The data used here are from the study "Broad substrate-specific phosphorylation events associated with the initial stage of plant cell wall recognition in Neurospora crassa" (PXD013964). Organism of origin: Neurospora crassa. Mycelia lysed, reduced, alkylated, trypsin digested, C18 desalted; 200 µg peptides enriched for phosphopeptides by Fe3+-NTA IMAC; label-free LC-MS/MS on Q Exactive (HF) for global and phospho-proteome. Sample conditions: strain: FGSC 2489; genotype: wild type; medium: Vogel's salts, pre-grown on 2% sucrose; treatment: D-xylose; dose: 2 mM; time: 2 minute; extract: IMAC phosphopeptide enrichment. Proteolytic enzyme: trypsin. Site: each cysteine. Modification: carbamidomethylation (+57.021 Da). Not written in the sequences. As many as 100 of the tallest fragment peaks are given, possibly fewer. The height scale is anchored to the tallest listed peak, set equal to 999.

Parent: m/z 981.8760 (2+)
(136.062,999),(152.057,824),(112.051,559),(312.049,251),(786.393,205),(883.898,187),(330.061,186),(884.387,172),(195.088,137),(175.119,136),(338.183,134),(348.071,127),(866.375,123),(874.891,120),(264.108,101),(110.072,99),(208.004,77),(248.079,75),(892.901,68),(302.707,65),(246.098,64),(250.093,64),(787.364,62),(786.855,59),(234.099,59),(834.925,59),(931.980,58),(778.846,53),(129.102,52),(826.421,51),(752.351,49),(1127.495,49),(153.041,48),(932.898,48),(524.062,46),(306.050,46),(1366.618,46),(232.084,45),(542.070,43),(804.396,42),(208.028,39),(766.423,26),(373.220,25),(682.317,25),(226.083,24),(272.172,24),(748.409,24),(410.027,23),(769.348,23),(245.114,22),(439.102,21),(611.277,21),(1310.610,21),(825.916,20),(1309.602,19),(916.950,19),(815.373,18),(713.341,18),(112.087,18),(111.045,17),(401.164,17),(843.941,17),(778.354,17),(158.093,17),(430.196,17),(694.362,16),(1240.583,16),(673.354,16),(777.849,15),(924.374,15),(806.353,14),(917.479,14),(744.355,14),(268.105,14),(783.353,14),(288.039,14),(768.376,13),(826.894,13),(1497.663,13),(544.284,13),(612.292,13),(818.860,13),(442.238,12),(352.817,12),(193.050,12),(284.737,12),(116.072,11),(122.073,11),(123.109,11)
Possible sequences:
* HGS[+79.9663]HGS[+79.9663]LTNETASGEYR 0.90
PTMs: phosphorylation on S3 and phosphorylation on S6 | Intensity explained: 14% | Backbone bonds with an ion: 7 of 16 | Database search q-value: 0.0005 | From protein: Transcription factor vib-1 (vib-1, Q9C2N1) | Organism: Neurospora crassa | Order taken from the database: H1-G2, S3-S6, T8-T11, S13-E15
Peak identities:
| m/z | ion |
|---|---|
| 175.119 | y(1) |
| 338.183 | y(2) |
| 611.277 | y(5) |
| 682.317 | y(6) |
| 1127.495 | y(10) |
| 1240.583 | y(11) |
| 195.088 | b(2) |
| 158.093 | y(1)-NH3 |
| 1309.602 | y(12)-H3PO4 |
| 1366.618 | y(13)-H3PO4 |
| 752.351 | y(14)-H3PO4++ |
| 264.108 | b(3)-H3PO4 |
| 401.164 | b(4)-H3PO4 |
| 110.072 | imm(H) |
| 112.087 | imm(R-NH3) |
| 1310.610 | y(12)-H3PO4 isotope |